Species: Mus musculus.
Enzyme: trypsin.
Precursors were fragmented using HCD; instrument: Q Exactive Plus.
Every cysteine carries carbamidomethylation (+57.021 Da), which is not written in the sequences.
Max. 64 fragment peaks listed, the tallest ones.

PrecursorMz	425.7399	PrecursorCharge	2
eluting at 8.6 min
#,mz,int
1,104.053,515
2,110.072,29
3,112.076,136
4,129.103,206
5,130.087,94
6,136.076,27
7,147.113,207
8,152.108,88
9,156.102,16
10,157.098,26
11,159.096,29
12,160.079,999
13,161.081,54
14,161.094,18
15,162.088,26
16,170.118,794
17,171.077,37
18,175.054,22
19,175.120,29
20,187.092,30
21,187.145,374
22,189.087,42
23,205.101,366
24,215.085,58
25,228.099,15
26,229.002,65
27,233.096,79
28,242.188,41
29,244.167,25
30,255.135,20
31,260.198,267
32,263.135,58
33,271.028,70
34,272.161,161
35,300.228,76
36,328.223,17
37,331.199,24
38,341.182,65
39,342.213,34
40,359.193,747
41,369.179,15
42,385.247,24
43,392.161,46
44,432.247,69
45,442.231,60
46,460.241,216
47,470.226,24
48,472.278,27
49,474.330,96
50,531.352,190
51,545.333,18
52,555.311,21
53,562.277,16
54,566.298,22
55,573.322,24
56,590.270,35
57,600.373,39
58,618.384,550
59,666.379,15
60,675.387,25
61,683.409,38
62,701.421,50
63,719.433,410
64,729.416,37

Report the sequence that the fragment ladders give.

The precursor m/z of 425.7399 at charge 2+ translates to a neutral mass of 849.465 Da.

y series from the C-terminal end, starting value H2O + H+ (19.018):
y1 147.113: +128.095 = K
y2 260.198: +113.085 = L/I
y? 474.330: +214.132 = a gap that may be L/I + T (this step gives no order)
y? 531.352: +57.022 = G
y? 618.384: +87.032 = S
y? 719.433: +101.049 = T
Gap from the last y ion to MH+: 131.04 = M

Putting the steps together: MTSG[214.132]LK. This is not a full sequence. L = Leu or Ile.

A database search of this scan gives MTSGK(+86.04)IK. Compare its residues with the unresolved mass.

The gap of 214.132 is K(+86.04), calculated 214.132.
The whole peptide comes to 849.463 Da, against 849.465 measured.

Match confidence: good, 90%
Interpreted peaks:
m/z 359.193: int. SGK(+86.04)
m/z 618.384: y5
m/z 104.053: Imm-M
m/z 719.433: y6
m/z 205.101: a2
m/z 260.198: y2
m/z 460.241: int. TSGK(+86.04)
m/z 147.113: y1
m/z 129.103: y1-H2O
m/z 531.352: y4
m/z 474.330: y3
m/z 130.087: y1-NH3
m/z 233.096: b2
m/z 341.182: int. SGK(+86.04)-H2O
m/z 215.085: b2-H2O
m/z 701.421: y6-H2O
m/z 242.188: y2-H2O
m/z 600.373: y5-H2O
m/z 472.278: int. SGK(+86.04)I
m/z 385.247: int. GK(+86.04)I